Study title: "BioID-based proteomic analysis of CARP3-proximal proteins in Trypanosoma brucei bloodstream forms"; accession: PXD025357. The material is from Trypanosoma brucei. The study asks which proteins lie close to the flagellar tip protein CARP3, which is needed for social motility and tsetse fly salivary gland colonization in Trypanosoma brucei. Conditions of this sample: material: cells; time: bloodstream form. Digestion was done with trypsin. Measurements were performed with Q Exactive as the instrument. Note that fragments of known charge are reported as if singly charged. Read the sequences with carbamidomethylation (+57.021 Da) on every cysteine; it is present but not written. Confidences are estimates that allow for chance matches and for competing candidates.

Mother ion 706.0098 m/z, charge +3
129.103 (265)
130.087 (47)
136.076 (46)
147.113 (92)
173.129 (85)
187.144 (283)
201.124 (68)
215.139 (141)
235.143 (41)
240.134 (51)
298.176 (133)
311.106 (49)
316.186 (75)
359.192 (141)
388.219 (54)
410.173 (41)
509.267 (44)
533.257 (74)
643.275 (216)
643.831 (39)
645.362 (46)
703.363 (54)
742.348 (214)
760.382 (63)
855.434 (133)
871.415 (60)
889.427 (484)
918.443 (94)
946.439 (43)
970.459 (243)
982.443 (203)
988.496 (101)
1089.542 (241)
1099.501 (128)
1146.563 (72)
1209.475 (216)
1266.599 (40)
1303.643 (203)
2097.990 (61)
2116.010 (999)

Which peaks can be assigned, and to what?
147.11 = y(1) | 359.19 = y(3) | 533.26 = y(5) | 703.36 = y(7) | 889.43 = y(9) | 509.27 = y(10)++ | 1146.56 = y(11) | 643.28 = b(6) | 742.35 = b(7) | 855.43 = b(8) | 970.46 = b(9) | 1099.50 = b(10) | 129.10 = y(1)-H2O | 130.09 = y(1)-NH3 | 871.42 = y(9)-H2O | 1266.60 = b(12)-H2O | 2116.01 = parent

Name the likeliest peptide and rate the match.
RGNAEDVIDEKGEAVSSPDK
Certainty: firm

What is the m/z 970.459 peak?
For m/z 970.459, the assignment is b(9): the first 9 residues (RGNAEDVID), charge 1+.